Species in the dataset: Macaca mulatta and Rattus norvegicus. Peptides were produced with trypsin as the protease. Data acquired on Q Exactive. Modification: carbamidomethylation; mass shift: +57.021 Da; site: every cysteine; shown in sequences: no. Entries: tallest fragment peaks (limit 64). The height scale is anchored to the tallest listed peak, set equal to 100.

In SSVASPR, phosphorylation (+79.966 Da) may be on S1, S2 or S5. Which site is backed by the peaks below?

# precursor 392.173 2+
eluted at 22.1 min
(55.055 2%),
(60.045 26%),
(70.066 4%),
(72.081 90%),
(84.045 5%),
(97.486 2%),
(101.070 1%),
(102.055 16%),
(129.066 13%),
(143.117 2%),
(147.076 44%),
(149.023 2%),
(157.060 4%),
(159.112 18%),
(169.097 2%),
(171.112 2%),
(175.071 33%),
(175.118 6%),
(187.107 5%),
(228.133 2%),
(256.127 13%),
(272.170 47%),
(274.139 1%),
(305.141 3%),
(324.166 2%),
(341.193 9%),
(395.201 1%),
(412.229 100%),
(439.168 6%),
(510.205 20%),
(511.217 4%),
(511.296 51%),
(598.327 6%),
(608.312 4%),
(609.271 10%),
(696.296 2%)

On the basis of b2 at 175.071, y4 at 510.205 and y5 at 609.271, the site that fits is S5, not S2. A modification at S5 accounts for b2 at 175.071, y4 at 510.205 and y5 at 609.271, whereas one at S1 does not. The peptide is SSVAS(ph)PR; the site is S5.

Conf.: very high
Fragment ions: 60.045 a1 | 70.066 imm P | 72.081 imm V | 143.117 int. VA-28 | 147.076 a2 | 157.060 b2-18 | 159.112 int. SV-28 | 169.097 int. SV-18 | 171.112 int. VA | 175.071 b2 | 175.118 y1 | 187.107 int. SV | 256.127 b3-18 | 272.170 y2 | 274.139 b3 | 305.141 y5^2 | 341.193 y3-98 | 412.229 y4-98 | 439.168 y3 | 510.205 y4 | 511.296 y5-98 | 598.327 y6-98 | 609.271 y5